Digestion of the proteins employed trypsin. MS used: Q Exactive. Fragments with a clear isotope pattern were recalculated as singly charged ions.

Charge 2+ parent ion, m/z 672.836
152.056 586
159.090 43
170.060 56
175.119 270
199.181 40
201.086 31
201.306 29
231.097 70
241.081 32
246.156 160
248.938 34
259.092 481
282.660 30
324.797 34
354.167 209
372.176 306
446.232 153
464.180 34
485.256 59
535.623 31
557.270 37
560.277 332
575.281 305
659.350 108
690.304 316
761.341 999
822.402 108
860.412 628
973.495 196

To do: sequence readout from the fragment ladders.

The 2+ precursor at m/z 672.836 corresponds to a neutral mass of 1343.657 Da.

y fragments, read from the C-terminus, starting with one water and one proton (19.018):
y1 175.119: +156.101 = R
y(n) 446.232: +271.113 = possibly D + R (order not shown)
y(n) 575.281: +129.049 = E
y(n) 690.304: +115.023 = perhaps D
y(n) 761.341: +71.037 = A
y(n) 860.412: +99.071 = V
y(n) 973.495: +113.083 = L/I
Remainder from the last y ion to MH+: 371.17 = unidentified residues

b series from the N-terminal end, starting value H+ (1.007):
b2 259.092: +258.085 = perhaps E + E
b3 372.176: +113.084 = L/I
b4 485.256: +113.080 = L/I

Putting the steps together: {258.085}LLVA{115.023}E{271.113}R. This is not a full sequence. Mass does not tell L from I, so L stands for either.

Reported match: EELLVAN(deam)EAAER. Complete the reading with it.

The gap of 258.085 is EE, calculated 258.085.
The gap of 115.023 is N(deam), calculated 115.027.
The gap of 271.113 is AAE, calculated 271.117.
Its calculated mass is 1343.657 Da, and the precursor gives 1343.657.

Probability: 99%
Annotated peaks:
| m/z | ion |
|---|---|
| 175.119 | y1 |
| 446.232 | y4 |
| 575.281 | y5 |
| 690.304 | y6 |
| 761.341 | y7 |
| 860.412 | y8 |
| 973.495 | y9 |
| 259.092 | b2 |
| 372.176 | b3 |
| 485.256 | b4 |
| 557.270 | y5-H2O |
| 241.081 | b2-H2O |
| 354.167 | b3-H2O |
| 231.097 | a2 |
| 201.086 | internal EA |